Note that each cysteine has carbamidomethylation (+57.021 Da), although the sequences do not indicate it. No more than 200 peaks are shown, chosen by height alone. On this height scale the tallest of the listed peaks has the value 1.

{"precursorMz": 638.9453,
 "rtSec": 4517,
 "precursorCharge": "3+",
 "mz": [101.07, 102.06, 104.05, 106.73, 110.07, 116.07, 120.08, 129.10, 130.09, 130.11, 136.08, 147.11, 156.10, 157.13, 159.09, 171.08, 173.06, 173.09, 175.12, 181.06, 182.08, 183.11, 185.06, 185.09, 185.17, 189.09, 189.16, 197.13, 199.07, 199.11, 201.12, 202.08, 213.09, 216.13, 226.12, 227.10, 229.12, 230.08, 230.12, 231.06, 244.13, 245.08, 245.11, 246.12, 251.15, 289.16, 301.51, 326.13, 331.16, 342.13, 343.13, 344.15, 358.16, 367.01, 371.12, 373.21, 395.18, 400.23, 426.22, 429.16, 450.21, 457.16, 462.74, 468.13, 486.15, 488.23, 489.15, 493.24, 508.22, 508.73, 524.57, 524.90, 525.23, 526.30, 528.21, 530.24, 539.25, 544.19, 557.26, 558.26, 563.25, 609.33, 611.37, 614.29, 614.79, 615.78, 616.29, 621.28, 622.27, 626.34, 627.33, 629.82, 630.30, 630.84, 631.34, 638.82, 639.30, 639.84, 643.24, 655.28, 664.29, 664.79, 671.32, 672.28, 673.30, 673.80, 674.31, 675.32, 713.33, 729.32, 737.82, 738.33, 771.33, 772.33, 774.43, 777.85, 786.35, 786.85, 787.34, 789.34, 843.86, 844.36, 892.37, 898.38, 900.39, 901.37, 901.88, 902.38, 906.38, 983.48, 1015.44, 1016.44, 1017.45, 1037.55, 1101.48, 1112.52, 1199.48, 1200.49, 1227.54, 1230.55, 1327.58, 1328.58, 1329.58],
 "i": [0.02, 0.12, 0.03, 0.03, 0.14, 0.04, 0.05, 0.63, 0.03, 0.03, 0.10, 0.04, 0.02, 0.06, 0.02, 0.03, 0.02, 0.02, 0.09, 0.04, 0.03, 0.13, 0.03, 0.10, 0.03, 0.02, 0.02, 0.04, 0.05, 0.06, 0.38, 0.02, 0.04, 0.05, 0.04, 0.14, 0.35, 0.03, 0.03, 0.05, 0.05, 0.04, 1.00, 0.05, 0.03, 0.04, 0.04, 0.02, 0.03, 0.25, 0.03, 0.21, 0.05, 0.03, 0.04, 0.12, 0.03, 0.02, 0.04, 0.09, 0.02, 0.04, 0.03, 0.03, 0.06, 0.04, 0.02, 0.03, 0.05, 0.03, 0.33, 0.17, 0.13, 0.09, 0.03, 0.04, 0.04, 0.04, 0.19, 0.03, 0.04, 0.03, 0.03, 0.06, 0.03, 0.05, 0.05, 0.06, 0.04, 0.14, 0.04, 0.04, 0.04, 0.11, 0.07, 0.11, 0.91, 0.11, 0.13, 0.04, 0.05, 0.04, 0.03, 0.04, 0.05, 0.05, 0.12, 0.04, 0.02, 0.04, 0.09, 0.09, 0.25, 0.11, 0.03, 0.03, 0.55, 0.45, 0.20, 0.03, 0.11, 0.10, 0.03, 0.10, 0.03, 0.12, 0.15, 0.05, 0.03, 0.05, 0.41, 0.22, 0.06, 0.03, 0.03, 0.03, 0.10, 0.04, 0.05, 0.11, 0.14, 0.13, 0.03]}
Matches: {"IDDPEDSKPEDWDKPE": "99%"}
Chemical formula: C82H119N19O34
Calculated mass: 1913.8167 Da
Precursor mass error: -1.4 ppm
Matched intensity: 60%
Bond coverage: 12 of 15
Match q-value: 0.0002
Measured neutral mass: 1913.814 Da
Specificity: one end was not made by the enzyme
Order taken from the database: S7-K8, P9-E10, P15-E16
Matched peaks:
245.11: y_2 +PE
373.21: y_3 +K
488.23: y_4 +D
674.31: y_5 +W
789.34: y_6 +D
1015.44: y_8 +PE
508.22: y_8 2+
1230.55: y_10 +SK
615.78: y_10 2+
673.30: y_11 2+ +D
737.82: y_12 2+ +E
786.35: y_13 2+ +P
524.57: y_13 3+
843.86: y_14 2+ +D
901.37: y_15 2+ +D
229.12: b_2 +ID
344.15: b_3 +D
900.39: b_8
227.10: y_2-H2O
771.33: y_6-H2O
1327.58: y_11-H2O
664.29: y_11-H2O 2+
892.37: y_15-H2O 2+
326.13: b_3-H2O
201.12: a_2
185.09: DP-CO internal
213.09: DP internal
216.13: SK internal
231.06: DD internal
244.13: DK internal
245.08: ED internal
331.16: DSK internal
342.13: DPE internal
429.16: PEDS internal
457.16: DDPE internal
528.21: PEDW internal
557.26: PEDSK internal
643.24: PEDWD internal
102.06: immonium E
159.09: immonium W
230.12: b_2 iso1
246.12: y_2 iso1
508.73: y_8 2+ iso1
524.90: y_13 3+ iso1
525.23: y_13 3+ iso2
558.26: PEDSK internal iso1
616.29: y_10 2+ iso1
664.79: y_11-H2O 2+ iso1
673.80: y_11 2+ iso1
675.32: y_5 iso1
738.33: y_12 2+ iso1
772.33: y_6-H2O iso1
786.85: y_13 2+ iso1
844.36: y_14 2+ iso1
901.88: y_15 2+ iso1
902.38: y_15 2+ iso2
1016.44: y_8 iso1
1017.45: y_8 iso2
1328.58: y_11-H2O iso1
1329.58: y_11-H2O iso2

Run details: The sample: organism: Gallus gallus; fraction: high-pH fraction 7. For digestion, trypsin was used. These are HCD spectra acquired on Q Exactive.